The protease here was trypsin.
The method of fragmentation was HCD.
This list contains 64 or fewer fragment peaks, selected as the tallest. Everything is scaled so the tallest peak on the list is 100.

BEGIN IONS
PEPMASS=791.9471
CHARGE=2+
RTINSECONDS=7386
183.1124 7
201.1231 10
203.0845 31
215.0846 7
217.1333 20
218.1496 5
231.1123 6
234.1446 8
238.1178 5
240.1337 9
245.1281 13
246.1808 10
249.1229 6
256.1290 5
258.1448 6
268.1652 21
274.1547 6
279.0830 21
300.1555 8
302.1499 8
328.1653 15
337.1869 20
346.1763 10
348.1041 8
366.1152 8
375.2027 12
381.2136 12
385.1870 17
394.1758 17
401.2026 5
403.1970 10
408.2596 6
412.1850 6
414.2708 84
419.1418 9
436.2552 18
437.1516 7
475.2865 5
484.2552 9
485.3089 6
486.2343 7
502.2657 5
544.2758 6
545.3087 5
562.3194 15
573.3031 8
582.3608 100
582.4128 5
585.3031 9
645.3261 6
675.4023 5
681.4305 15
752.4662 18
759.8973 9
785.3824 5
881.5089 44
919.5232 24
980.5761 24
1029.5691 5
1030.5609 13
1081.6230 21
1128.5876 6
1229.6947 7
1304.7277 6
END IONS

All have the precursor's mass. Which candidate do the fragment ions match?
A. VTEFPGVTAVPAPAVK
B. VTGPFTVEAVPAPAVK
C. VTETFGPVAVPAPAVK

Candidate B, VTGPFTVEAVPAPAVK.

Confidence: 0.99
Assignments: b2-18 = 183.1124, b2 = 201.1231, internal-PF-28 = 217.1333, internal-FT-18 = 231.1123, internal-TGP-18 = 238.1178, b3-18 = 240.1337, internal-PF = 245.1281, y2 = 246.1808, internal-FT = 249.1229, internal-TGP = 256.1290, b3 = 258.1448, internal-AVP = 268.1652, internal-VEA = 300.1555, internal-GPF = 302.1499, internal-PFT-18 = 328.1653, b4-18 = 337.1869, internal-PFT = 346.1763, internal-TVEA = 401.2026, internal-TGPF = 403.1970, y4 = 414.2708, internal-PAPAV = 436.2552, b5-18 = 484.2552, y5 = 485.3089, b5 = 502.2657, y6 = 582.3608, b6-18 = 585.3031, internal-PFTVEA = 645.3261, y7 = 681.4305, y8 = 752.4662, y9 = 881.5089, y10 = 980.5761, y11 = 1081.6230
Looks chimeric with: M(ox)MSAVQPFISGAISK (2+, m/z 791.90): y2 = 234.1446, b2 = 279.0830, b3 = 366.1152, b4 = 437.1516, y5 = 475.2865, y6 = 562.3194, y7 = 675.4023, y9 = 919.5232, y13 = 1304.7277